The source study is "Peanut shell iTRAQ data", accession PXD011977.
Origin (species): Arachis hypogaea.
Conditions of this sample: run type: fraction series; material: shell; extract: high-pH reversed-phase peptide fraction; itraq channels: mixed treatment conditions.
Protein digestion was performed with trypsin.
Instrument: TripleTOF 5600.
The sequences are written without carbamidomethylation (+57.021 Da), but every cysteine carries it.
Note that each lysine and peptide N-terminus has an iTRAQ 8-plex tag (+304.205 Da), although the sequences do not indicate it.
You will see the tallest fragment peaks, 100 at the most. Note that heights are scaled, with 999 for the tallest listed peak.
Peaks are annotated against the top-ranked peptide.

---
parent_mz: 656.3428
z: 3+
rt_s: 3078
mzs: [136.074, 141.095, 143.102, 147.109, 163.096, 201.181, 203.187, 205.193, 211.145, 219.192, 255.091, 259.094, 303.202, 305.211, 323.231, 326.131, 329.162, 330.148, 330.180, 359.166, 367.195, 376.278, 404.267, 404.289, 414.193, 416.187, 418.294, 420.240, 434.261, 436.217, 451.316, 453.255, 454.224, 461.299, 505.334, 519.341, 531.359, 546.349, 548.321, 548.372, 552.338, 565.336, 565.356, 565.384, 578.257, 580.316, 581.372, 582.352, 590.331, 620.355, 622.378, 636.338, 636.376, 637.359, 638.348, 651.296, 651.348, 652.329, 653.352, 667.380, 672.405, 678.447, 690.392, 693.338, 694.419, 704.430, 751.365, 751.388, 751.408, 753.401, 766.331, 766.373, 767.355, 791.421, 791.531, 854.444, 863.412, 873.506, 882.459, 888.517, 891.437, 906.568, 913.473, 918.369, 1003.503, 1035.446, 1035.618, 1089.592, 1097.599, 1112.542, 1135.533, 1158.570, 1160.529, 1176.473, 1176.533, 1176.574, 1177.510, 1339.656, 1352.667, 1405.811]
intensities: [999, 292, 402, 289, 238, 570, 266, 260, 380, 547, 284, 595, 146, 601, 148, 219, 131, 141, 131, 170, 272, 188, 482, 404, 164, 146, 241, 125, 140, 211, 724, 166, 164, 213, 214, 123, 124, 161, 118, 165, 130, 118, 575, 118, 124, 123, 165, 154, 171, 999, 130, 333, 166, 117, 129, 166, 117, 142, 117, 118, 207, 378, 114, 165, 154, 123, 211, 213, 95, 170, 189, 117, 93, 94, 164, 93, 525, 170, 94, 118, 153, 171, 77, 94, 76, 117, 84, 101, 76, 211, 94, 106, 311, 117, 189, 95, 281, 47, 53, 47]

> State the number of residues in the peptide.
Peptide length = 11 residues.

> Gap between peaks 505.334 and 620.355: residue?
Gap: 115.021 | Match: aspartate (D) | Residue mass: 115.027

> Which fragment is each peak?
451.316 y1 +K; 565.356 y2 +N; 678.447 y3 +I; 791.531 y4 +L; 906.568 y5 +D; 404.289 b1 +V; 505.334 b2 +T; 620.355 b3 +D; 751.388 b4 +M; 1176.533 b7 +M[Oxidation]YD; 136.074 imm. Y; 305.211 intact tag

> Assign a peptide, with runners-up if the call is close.
VTDMM[Oxidation]YDLINK
Match probability: 0.90
Also possible: VTDM[Oxidation]MYDLINK (prob. 0.10)

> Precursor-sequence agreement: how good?
The computed m/z is 656.3528; the error is therefore -15.2 ppm.